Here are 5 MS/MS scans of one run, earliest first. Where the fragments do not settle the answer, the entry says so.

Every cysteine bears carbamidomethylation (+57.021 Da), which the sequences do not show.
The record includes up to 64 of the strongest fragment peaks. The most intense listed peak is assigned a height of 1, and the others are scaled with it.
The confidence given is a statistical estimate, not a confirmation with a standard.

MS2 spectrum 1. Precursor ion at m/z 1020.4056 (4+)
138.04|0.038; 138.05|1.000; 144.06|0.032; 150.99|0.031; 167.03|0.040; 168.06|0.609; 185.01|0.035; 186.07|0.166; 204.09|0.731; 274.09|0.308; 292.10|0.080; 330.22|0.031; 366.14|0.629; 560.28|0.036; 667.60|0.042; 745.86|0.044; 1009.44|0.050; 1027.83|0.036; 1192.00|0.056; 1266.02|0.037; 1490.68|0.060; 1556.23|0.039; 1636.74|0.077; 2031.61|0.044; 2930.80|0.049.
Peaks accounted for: no ion series assigned
Candidates: none found

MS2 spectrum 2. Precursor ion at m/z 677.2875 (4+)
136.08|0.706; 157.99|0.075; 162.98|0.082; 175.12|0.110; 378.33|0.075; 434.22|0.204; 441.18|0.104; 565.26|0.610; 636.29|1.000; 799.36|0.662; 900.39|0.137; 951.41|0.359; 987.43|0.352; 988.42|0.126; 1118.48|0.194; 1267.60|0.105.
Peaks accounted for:
y1 175.12
y3 434.22
y4 565.26
y5 636.29
y6 799.36
y8 987.43
y9 1118.48
immonium Y 136.08
Candidates:
1) LSSHEPCSATCTTGVMSTYAMCVR [90%]
PTMs: only the fixed ones
From protein: ADAMTS-like protein 2 (Adamtsl2, Q7TSK7)
Order not shown by the fragments: L1-V15, S17-T18, C22-V23

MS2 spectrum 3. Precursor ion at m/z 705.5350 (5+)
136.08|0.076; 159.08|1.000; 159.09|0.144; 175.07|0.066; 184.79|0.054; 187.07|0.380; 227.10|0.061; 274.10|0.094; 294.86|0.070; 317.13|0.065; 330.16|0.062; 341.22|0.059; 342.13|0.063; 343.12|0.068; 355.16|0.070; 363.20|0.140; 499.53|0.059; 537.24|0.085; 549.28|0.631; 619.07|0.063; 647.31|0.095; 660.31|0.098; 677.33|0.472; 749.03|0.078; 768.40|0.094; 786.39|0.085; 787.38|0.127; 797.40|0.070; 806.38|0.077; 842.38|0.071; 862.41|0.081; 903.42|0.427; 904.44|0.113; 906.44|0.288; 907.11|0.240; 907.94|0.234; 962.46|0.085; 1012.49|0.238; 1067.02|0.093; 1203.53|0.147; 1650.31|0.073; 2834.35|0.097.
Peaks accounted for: no ion series assigned
Candidates: no reliable match

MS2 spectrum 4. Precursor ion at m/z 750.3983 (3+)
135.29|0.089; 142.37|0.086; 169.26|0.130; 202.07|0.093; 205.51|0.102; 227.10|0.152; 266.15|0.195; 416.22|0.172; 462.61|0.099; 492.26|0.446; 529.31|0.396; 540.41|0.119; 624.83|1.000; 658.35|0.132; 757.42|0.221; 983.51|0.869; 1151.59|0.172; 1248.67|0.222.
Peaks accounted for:
y4 416.22
y5 529.31
y6 658.35
y7 757.42
y9 983.51
y9^2 492.26
y11 1151.59
y12 1248.67
y12^2 624.83
internal-PE 227.10
internal-PPA 266.15
Candidates:
1) LGLNSQLFQPPAPEVELGPSR [90%]
PTMs: none
From protein: ADAMTS-like protein 2 (Adamtsl2, Q7TSK7)
Order not shown by the fragments: L1-Q9, P11-A12, P13-E14, G18-R21

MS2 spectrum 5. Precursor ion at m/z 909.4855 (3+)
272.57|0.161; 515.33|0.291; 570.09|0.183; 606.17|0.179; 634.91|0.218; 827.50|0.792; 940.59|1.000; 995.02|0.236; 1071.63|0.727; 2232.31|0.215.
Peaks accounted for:
y4 515.33
y7 827.50
y8 940.59
y9 1071.63
Candidates:
1) AEKPLFSSNPELDNLMIQAIQVLR [60%]

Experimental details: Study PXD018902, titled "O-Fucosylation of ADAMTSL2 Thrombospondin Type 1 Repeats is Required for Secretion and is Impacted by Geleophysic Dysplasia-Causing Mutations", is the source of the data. Sample organism: Mus musculus. Experimental condition: strain: HEK293T (expression host); material: purified recombinant ADAMTSL2-Myc-6xHis protein. The peptides come from proteins digested with trypsin. Fragment spectra were generated by HCD and measured on Q Exactive.